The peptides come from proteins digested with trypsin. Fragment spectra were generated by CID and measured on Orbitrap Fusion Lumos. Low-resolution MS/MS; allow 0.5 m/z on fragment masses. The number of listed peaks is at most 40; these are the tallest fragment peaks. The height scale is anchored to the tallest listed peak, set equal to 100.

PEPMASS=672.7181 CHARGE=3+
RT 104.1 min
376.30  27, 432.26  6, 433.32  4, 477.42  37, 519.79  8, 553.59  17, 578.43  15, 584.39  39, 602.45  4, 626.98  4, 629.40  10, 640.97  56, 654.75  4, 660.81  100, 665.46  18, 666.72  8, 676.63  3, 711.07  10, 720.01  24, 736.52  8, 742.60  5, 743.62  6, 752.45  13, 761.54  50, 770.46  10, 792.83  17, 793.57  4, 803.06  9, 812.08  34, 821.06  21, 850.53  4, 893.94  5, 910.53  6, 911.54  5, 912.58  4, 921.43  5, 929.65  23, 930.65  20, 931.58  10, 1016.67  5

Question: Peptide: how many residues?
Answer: Length: 15 residues.

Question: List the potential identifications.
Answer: (tmt)-AEHASSLLELASTTK(tmt)
Confidence in the match: firm, 99%

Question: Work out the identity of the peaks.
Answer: 376.30 is y1; 477.42 is y2; 578.43 is y3; 665.46 is y4; 736.52 is y5; 519.79 is b8^2+; 584.39 is b9^2+; 640.97 is b10^2+; 676.63 is b11^2+; 720.01 is b12^2+; 770.46 is b13^2+; 821.06 is b14^2+; 711.07 is b12-18^2+; 761.54 is b13-18^2+; 812.08 is b14-18^2+; 666.72 is parent-18^3+

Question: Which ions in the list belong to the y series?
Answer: y1, y2, y3, y4 and y5.